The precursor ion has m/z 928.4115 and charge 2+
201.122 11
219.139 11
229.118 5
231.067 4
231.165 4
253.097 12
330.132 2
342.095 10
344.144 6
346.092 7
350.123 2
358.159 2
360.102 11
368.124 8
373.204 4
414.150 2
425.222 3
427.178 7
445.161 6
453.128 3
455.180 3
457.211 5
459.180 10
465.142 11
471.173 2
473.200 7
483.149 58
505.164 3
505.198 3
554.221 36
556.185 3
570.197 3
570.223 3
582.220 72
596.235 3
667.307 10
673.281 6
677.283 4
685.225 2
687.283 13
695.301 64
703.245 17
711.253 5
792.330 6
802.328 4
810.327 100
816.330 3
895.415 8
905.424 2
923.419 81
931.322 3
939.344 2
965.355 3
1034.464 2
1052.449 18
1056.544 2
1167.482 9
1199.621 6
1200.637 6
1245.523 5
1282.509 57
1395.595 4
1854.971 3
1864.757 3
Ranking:
- HDDDVIDIEDDLDDVI (very strong)
Modified residues: none | Molecular formula: C77H118N18O35 | Monoisotopic mass: 1854.8007 Da | Mass error: +4.2 ppm | Matched intensity: 76% | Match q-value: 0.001 | Source protein: Calnexin (CANX, P27824) | Position in protein: 24-39 | Taxon: Homo sapiens | Neutral mass: 1854.808 Da
Peak identities: {"int ID-28": 201.122, "int ID": 229.118, "b2": 253.097, "int DDV": 330.132, "int EDD-18": 342.095, "int DDL": 344.144, "int DIE": 358.159, "int EDD": 360.102, "b3": 368.124, "int DDDV": 445.161, "b4-18": 465.142, "b4": 483.149, "a5": 554.221, "b5": 582.220, "a6": 667.307, "b6": 695.301, "b7": 810.327, "a8": 895.415, "b8": 923.419, "b9": 1052.449, "b10": 1167.482, "b11": 1282.509, "b12": 1395.595}

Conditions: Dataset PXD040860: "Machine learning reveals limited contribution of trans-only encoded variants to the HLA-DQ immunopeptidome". Sample from Homo sapiens. Experimental condition: run type: fraction series; strain: IHW09063; material: HLA-homozygous B lymphoblastoid cells; medium: RPMI with 15% fetal bovine serum and sodium pyruvate; extract: HLA-DQ-bound peptides (SPVL3 antibody affinity eluate); fraction: RP-HPLC fraction 26. The samples were not digested with a protease. Data acquired on TripleTOF 5600.